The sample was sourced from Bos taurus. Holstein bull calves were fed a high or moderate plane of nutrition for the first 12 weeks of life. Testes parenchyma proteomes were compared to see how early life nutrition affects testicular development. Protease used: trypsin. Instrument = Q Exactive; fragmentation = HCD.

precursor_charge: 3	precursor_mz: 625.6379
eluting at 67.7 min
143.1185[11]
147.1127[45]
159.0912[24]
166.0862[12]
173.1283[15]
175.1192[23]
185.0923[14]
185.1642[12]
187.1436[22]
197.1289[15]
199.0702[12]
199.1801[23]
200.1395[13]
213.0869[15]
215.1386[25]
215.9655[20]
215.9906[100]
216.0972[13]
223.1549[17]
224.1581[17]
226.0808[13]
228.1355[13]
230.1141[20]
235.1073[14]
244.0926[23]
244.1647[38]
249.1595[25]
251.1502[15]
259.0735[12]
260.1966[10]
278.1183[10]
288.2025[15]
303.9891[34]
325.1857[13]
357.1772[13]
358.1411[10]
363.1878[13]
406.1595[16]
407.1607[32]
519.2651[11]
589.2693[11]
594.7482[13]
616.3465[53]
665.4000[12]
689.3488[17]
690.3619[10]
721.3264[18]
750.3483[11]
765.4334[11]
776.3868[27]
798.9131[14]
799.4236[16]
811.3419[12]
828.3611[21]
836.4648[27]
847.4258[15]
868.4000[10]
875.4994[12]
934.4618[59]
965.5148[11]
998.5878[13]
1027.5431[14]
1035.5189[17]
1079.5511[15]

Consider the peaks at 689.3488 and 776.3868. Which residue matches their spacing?
They sit 87.0380 apart, and that matches serine (S) (residue mass 87.0320).

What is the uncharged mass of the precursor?
The calculation (m/z − 1.00728) × 3 returns 1873.892 Da.

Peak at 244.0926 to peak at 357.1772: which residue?
They sit 113.0846 apart, and that matches leucine or isoleucine (L/I) (residue mass 113.0841).

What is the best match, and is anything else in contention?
{"NEINGNWISASSINEAR": "confident, 99%"}

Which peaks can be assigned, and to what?
159.0912 Imm-W; 175.1192 y1+; 216.0972 a2+; 226.0808 b2-H2O+; 244.0926 b2+; 357.1772 b3+; 689.3488 y6+; 776.3868 y7+; 811.3419 b7-NH3+; 828.3611 b7+; 847.4258 y8+; 934.4618 y9+

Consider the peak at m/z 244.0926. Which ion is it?
mz=244.0926; ion=b2+; description=the first 2 residues (NE), charge 1+

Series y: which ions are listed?
y1, y6, y7, y8 and y9.

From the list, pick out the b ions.
b2, b3 and b7.

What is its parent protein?
Programmed cell death protein 4 (PDCD4, A4IFD1), residues 38 to 54.